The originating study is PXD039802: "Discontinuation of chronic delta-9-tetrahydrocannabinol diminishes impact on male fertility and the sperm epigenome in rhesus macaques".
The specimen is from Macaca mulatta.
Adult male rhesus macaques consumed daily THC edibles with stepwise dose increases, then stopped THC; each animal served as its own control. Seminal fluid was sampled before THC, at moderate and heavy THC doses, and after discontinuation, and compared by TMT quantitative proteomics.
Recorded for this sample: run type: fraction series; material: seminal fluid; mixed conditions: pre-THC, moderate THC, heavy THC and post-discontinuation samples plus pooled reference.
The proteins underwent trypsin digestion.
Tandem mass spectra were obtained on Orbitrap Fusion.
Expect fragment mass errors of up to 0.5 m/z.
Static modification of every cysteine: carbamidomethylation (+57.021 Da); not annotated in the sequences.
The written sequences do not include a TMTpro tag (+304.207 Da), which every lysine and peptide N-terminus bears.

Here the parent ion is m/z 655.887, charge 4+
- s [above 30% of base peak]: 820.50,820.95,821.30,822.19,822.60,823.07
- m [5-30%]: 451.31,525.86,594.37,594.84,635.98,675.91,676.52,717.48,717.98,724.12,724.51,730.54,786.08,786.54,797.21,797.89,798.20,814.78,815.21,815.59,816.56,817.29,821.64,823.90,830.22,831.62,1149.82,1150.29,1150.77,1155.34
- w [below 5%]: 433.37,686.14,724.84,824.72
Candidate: QKGQHYSGQKDK (0.90)
Modified residues: only the fixed ones; Molecular formula: C91[13C]28H194N24[15N]8O32; Intensity explained: 10%; Backbone bonds with an ion: 4 of 11; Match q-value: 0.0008; Precursor neutral mass: 2619.519 Da
Peak identities:
| m/z | ion |
|---|---|
| 451.31 | y1 |
| 525.86 | b4++ |
| 594.37 | b5++ |
| 635.98 | y6++ |
| 675.91 | b6++ |
| 717.48 | y7++ |
| 724.12 | b11+++ or y11-H2O+++ |
| 786.08 | y8++ |